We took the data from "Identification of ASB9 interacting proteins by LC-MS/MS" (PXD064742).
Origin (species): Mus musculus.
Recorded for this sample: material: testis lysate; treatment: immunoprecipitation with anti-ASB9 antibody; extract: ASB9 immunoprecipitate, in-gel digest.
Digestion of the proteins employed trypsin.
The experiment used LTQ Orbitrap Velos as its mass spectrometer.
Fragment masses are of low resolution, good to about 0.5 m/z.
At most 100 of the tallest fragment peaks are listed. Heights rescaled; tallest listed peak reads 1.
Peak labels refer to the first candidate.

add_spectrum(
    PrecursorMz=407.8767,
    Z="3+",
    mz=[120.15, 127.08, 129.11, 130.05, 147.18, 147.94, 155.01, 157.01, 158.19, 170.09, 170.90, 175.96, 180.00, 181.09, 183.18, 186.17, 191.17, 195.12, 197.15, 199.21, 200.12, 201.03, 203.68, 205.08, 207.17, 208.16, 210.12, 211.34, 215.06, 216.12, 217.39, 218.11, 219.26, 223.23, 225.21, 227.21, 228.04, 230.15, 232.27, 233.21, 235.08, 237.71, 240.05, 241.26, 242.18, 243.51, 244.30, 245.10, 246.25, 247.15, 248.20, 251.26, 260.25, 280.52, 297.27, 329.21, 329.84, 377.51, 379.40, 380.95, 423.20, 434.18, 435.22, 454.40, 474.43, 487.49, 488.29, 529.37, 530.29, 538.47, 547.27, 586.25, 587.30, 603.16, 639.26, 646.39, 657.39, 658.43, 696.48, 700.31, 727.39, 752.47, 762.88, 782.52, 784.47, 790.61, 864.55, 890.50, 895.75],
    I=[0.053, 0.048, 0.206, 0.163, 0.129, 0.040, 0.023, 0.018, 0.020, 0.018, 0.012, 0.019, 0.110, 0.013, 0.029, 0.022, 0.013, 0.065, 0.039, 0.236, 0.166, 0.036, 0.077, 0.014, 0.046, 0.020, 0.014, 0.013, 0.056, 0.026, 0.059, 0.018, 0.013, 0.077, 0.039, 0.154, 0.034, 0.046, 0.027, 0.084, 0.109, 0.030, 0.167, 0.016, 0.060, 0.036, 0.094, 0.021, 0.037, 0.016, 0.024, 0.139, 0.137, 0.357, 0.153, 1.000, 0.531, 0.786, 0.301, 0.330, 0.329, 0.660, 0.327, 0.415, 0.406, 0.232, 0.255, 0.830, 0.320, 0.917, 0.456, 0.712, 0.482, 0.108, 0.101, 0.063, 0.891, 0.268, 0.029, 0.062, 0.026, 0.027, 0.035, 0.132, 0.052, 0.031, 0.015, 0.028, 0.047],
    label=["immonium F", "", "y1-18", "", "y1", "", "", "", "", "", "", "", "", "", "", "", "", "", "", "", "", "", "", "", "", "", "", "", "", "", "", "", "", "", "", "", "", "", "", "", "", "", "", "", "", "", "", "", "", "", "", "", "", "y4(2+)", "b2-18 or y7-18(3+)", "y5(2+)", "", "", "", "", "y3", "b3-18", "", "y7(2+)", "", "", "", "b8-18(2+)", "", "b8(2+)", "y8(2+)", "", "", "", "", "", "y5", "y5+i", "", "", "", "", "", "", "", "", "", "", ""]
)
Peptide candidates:
#1 QWHIPHFEK | near certain
PTMs: none
Theoretical neutral mass: 1220.6091 Da
Bond coverage: 6 of 8
Source protein: Spermatogenesis-associated protein 20 (Spata20, Q80YT5)
Residues: 329-337
Neutral mass: 1220.608 Da
Order not shown by the fragments: H3-I4, F7-E8